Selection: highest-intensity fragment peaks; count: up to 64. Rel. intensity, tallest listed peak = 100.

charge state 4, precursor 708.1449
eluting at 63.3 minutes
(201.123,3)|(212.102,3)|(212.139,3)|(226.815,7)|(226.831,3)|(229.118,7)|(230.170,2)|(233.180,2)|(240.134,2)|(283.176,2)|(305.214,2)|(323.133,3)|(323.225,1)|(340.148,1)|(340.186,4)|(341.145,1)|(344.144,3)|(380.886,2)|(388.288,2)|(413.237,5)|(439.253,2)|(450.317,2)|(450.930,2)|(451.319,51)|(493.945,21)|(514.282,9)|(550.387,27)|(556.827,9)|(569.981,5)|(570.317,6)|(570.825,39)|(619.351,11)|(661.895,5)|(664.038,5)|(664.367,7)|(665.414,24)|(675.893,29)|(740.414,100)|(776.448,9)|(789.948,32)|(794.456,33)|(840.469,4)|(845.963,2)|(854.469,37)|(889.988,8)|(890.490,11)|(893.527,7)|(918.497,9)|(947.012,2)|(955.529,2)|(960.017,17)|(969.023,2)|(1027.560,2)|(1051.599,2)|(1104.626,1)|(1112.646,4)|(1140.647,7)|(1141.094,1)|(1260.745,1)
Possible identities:
  (tmtpro)-VREHSNLPIEVEAGTVEDVK(tmtpro) (very high, 99%)
PTMs: a TMTpro tag on the N-terminus and a TMTpro tag on K20 | Elemental formula: C111[13C]14H207N29[15N]4O40 | Theoretical neutral mass: 2828.5529 Da | Mass error: -0.9 ppm | Protein match: Probable nicotinate-nucleotide pyrophosphorylase [carboxylating] (nadC, Q6MJL3) | Observed mass: 2828.550 Da | Order not shown by the fragments: V1-N6
Annotation:
(201.123,3) internal TV|(212.102,3) unassigned|(212.139,3) unassigned|(226.815,7) unassigned|(226.831,3) unassigned|(229.118,7) internal EV|(230.170,2) unassigned|(233.180,2) unassigned|(240.134,2) unassigned|(283.176,2) unassigned|(305.214,2) tag ion|(323.133,3) unassigned|(323.225,1) unassigned|(340.148,1) unassigned|(340.186,4) internal PIE|(341.145,1) unassigned|(344.144,3) internal VED|(380.886,2) b7+++|(388.288,2) unassigned|(413.237,5) b8+++|(439.253,2) internal PIEV|(450.317,2) unassigned|(450.930,2) b9+++|(451.319,51) y1|(493.945,21) b10+++|(514.282,9) b6++|(550.387,27) y2|(556.827,9) unassigned|(569.981,5) b12+++|(570.317,6) b12+++ isotope|(570.825,39) b7++|(619.351,11) b8++|(661.895,5) unassigned|(664.038,5) unassigned|(664.367,7) unassigned|(665.414,24) y3|(675.893,29) b9++|(740.414,100) b10++|(776.448,9) y4-H2O|(789.948,32) b11++|(794.456,33) y4|(840.469,4) unassigned|(845.963,2) b12-NH3++|(854.469,37) b12++|(889.988,8) b13++|(890.490,11) b13++ isotope|(893.527,7) y5|(918.497,9) b14++|(947.012,2) unassigned|(955.529,2) unassigned|(960.017,17) b15-H2O++|(969.023,2) b15++|(1027.560,2) b6|(1051.599,2) y7|(1104.626,1) y8-H2O|(1112.646,4) a7|(1140.647,7) b7|(1141.094,1) unassigned|(1260.745,1) unassigned

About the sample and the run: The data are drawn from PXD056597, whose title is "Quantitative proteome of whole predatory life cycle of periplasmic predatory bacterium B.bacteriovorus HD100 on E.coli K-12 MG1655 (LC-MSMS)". Biological source: Bdellovibrio bacteriovorus HD100. Recorded for this sample: strain: HD100 and K-12 MG1655; material: cell pellet; genotype: wild type; medium: Ca/HEPES buffer. Digestion was done with trypsin. The instrument was Orbitrap Fusion Lumos.